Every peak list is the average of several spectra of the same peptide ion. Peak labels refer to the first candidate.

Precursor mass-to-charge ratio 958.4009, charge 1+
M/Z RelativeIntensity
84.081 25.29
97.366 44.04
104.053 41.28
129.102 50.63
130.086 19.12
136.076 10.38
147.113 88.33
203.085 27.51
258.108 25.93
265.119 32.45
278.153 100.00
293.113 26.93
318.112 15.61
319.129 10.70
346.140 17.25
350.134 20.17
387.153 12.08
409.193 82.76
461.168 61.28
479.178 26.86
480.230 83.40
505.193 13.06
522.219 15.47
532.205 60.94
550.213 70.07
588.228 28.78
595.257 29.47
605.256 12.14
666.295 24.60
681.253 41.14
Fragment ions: 147.11 y1 +K, 278.15 y2 +M, 409.19 y3 +M, 480.23 y4 +A, 595.26 y5 +D, 666.30 y6 +A, 293.11 b2 +EY, 479.18 b4 +AD, 550.21 b5 +A, 681.25 b6 +M, 129.10 y1-H2O, 461.17 b4-H2O, 532.21 b5-H2O, 265.12 a2, 522.22 a5, 203.09 internal AM, 258.11 internal ADA, 318.11 internal DAM, 350.13 internal YAD, 84.08 imm K-NH3, 104.05 imm M, 136.08 imm Y
Likeliest peptide: EYADAMMK [secure, 99%]
PTMs: none; Theoretical neutral mass: 957.3936 Da; Share of listed intensity explained: 86%; Taxon: Escherichia coli; Residues the ladder does not order: E1-Y2

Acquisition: Species: Escherichia coli. Fragmentation by HCD.